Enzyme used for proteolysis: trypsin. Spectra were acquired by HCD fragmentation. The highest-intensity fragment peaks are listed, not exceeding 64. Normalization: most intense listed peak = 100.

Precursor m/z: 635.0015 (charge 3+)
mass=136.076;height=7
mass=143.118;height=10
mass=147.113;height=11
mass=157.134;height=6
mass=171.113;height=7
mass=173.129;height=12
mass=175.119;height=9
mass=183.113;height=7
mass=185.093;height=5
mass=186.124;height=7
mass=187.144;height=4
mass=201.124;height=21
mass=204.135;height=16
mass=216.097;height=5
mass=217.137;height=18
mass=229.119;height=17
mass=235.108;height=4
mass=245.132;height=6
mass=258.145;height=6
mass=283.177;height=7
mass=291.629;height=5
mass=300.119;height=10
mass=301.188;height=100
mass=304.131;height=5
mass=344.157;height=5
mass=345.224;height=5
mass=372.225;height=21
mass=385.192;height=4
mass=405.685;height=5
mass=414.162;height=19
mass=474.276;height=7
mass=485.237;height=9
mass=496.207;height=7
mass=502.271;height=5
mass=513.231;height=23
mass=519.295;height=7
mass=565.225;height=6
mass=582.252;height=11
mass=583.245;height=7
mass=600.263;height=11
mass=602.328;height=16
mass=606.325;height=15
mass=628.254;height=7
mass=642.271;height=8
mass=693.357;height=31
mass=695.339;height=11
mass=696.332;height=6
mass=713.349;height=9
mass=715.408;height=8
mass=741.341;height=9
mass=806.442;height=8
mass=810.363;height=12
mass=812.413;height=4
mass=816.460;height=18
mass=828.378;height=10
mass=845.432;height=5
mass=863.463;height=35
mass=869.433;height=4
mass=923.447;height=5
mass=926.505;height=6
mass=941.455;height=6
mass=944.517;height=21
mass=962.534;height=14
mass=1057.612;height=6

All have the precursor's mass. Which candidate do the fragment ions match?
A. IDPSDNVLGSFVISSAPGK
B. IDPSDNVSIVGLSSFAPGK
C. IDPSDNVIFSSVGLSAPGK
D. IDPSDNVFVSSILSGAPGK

Answer: B
Ion types: b and y; matched: 7 for A, 15 for B, 7 for C and 7 for D.

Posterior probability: 0.99
Fragment annotation:
- y3, 301.188
- y9, 863.463
- y7, 693.357
- PSDNV internal, 513.231
- y4, 372.225
- y10-18, 944.517
- a2, 201.124
- PSDN internal, 414.162
- b2, 229.119
- y2, 204.135
- y6, 606.325
- y10, 962.534
- b8-18, 810.363
- y1, 147.113
- PSDNVS internal, 600.263
- b8, 828.378
- DPS internal, 300.119
- GL-28 internal, 143.118
- b7, 741.341
- a7, 713.349
- y8, 806.442
- b6, 642.271
- y5, 519.295
- y3-18, 283.177
- GL internal, 171.113
- y2-18, 186.124
- b9, 941.455
- y11-18, 1057.612
- GLS internal, 258.145
- b9-18, 923.447
- y5-17, 502.271
- PS internal, 185.093
- SF internal, 235.108